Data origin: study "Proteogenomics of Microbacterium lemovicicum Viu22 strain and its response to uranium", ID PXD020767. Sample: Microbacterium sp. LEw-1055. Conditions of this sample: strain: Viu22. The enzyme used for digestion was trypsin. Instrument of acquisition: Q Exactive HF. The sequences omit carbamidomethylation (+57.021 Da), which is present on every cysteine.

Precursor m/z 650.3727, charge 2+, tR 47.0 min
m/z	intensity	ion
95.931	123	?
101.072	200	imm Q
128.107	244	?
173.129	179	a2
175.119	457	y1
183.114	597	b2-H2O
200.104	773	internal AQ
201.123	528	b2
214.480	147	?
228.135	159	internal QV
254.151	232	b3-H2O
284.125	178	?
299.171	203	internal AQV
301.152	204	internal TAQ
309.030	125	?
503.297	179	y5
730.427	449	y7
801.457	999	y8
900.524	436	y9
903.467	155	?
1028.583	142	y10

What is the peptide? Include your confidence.
VTAQVAQVGASLR
ID confidence: 99%

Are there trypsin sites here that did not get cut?
No site was missed.

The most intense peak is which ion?
The m/z 801.457 peak is y8, meaning the last 8 residues (AQVGASLR), charge 1+.